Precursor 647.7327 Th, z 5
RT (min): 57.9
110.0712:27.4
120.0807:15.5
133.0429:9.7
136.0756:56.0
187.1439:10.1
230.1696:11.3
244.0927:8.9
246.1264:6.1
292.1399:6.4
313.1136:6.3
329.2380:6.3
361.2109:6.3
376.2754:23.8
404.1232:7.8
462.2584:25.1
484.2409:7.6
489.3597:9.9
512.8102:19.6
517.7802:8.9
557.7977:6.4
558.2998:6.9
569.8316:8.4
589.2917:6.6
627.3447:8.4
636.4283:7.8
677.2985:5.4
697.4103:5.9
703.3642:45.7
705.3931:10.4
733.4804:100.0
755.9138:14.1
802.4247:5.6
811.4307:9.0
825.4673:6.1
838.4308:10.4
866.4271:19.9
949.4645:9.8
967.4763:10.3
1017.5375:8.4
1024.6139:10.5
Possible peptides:
#1 [TMT6plex]-MTPSGYTLDQC[Carbamidomethyl]IQTGVDNPGHPFIK[TMT6plex] (secure, 99%)
Calculated monoisotopic mass: 3233.6255 Da; Bond coverage: 14 of 24; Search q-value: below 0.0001; Source protein: Creatine kinase S-type, mitochondrial (Ckmt2, Q6P8J7); Location: 80-104; Taxon: Mus musculus
Peaks accounted for:
y(1)+ 376.2754
y(2)+ 489.3597
y(3)+ 636.4283
y(4)+ 733.4804
y(7)+ 1024.6139
y(7)++ 512.8102
y(8)++ 569.8316
y(9)++ 627.3447
y(11)++ 705.3931
y(12)++ 755.9138
b(1)+ 361.2109
b(2)+ 462.2584
b(5)+ 703.3642
b(6)+ 866.4271
b(7)+ 967.4763
y(13)-NH3++ 811.4307
b(7)-H2O+ 949.4645
a(6)+ 838.4308
internal DQ 244.0927
internal PGH 292.1399
internal DQC[Carbamidomethyl] 404.1232
immonium H 110.0712
immonium F 120.0807
immonium C(cam) 133.0429
immonium Y 136.0756
cleaved tag 230.1696

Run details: The sample under study is from Mus musculus. Sample details: strain: C57BL/6N; sex: male and female mixed in TMT set. Digestion protease: trypsin. Instrument: Orbitrap Exploris 240 (fragmentation by HCD).